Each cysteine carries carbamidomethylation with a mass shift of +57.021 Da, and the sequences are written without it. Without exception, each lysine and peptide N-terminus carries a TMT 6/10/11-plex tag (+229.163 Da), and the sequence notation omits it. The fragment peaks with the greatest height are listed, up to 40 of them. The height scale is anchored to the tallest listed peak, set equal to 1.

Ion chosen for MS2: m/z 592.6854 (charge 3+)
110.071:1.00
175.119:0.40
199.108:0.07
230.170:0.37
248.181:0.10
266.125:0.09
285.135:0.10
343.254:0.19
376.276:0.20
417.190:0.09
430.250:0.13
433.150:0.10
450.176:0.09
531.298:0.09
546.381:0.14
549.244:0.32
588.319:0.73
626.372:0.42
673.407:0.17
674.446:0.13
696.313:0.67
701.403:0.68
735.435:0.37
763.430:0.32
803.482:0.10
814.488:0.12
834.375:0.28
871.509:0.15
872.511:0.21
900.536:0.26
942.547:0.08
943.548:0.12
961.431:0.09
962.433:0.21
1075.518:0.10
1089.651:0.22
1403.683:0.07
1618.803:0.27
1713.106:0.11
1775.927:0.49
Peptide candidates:
#1 LPEGHLPEGAGLK - 99%
Modifications: only the fixed ones
Formula: C75[13C]8H136N18[15N]2O22
Explained intensity: 35%
From protein: Protein AHNAK2 (AHNAK2, Q8IVF2)
Residues: 1066-1078
Taxon: Homo sapiens
Residues the ladder does not order: P2-G4, G9-A10, G11-L12
Peak identities:
110.071	imm. H
230.170	cleaved tag
343.254	b(1)
376.276	y(1)
546.381	y(3)
626.372	b(4)
674.446	y(5)
735.435	a(5)
763.430	b(5)
803.482	y(6)
900.536	y(7)

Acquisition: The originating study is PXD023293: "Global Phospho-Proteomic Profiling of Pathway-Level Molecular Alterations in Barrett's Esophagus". Taxon: Homo sapiens. Conditions of this sample: material: esophageal biopsy; multiplexed: Barrett's esophagus, paired adjacent normal and non-Barrett's control biopsies. Protease for the digest: trypsin. Acquisition instrument: Q Exactive HF-X. Note that fragments of known charge are reported as if singly charged.